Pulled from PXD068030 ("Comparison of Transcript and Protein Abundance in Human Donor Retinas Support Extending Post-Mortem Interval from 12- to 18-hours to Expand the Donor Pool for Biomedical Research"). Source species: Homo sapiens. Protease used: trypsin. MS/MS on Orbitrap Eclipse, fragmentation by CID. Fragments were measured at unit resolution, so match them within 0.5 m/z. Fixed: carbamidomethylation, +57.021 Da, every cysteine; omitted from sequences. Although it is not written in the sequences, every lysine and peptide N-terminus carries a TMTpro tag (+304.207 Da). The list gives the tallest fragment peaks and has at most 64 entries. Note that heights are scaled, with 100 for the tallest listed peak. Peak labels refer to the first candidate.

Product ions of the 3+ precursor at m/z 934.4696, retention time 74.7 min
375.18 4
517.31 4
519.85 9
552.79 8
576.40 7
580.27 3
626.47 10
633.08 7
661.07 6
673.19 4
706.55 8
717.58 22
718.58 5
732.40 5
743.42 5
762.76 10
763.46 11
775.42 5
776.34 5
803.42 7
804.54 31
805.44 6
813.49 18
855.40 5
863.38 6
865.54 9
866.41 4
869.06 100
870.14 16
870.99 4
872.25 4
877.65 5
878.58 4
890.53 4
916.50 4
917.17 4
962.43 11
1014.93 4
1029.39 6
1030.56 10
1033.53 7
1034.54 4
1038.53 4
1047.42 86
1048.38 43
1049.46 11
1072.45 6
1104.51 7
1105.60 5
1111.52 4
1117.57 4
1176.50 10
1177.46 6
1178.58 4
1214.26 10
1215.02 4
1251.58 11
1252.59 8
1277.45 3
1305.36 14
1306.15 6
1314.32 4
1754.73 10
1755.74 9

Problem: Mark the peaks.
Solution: y3 (375.18); y5 (517.31); y11 (1047.42); y12 (1176.50); y13 (1277.45); b3 (576.40); b7 (962.43); b8 (1033.53); b9 (1104.51); b10 (1251.58); b10++ (626.47); b11++ (706.55); b12++ (762.76); b13++ (813.49); b14 (1754.73); b22++ (1214.26); y11-H2O (1029.39); b13-H2O++ (804.54); b14-H2O++ (869.06); b8 isotope (1034.54); y11 isotope (1048.38); b9 isotope (1105.60); y12 isotope (1177.46); b10 isotope (1252.59); b14 isotope (1755.74)

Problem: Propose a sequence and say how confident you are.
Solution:
#1 LASGETVAAFCLTEPSSGSDAASIR (prob. 0.99)

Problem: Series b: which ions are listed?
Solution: b3, b7, b8, b9, b10, b11, b12, b13, b14 and b22.

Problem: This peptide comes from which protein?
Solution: Very long-chain specific acyl-CoA dehydrogenase, mitochondrial (ACADVL, P49748), residues 205 to 229.

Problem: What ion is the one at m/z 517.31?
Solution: The ion observed at m/z 517.31 is y5. It represents the last 5 residues (AASIR), charge 1+.

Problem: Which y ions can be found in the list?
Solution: y3, y5, y11, y12 and y13.